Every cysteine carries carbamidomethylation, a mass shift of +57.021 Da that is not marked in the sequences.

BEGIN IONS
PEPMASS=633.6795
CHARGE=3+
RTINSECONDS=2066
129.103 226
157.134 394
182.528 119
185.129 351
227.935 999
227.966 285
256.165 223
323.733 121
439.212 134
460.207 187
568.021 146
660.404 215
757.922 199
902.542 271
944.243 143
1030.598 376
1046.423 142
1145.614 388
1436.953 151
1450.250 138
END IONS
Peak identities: 660.404 [y6], 902.542 [y8], 1030.598 [y10], 1145.614 [y11], 757.922 [y15++], 185.129 [b2], 256.165 [b3], 129.103 [y1-H2O], 157.134 [a2]
Sequence: LAAEGQAIDGAELSKGQLK
Probability: 0.90
Not ruled out: nothing close
Modifications: none; Molecular formula: C81H139N23O29; Calculated monoisotopic mass: 1898.0109 Da; Error: +3.0 ppm; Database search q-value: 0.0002; Protein match: WD repeat-containing protein 37 (Wdr37, A0AAX6TM51); Protein's organism: Heterocephalus glaber; Neutral mass: 1898.017 Da; Residues whose order the peaks leave open: L1-A2, G5-I8, G10-A11, E12-L13, S14-K19

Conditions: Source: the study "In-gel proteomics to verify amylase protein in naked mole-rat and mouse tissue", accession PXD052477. The study's record names Mus musculus and Heterocephalus glaber. Recorded for this sample: extract: in-gel tryptic digest. The protease here was trypsin. For these measurements the instrument was Orbitrap Exploris 480 and fragmentation was done by HCD.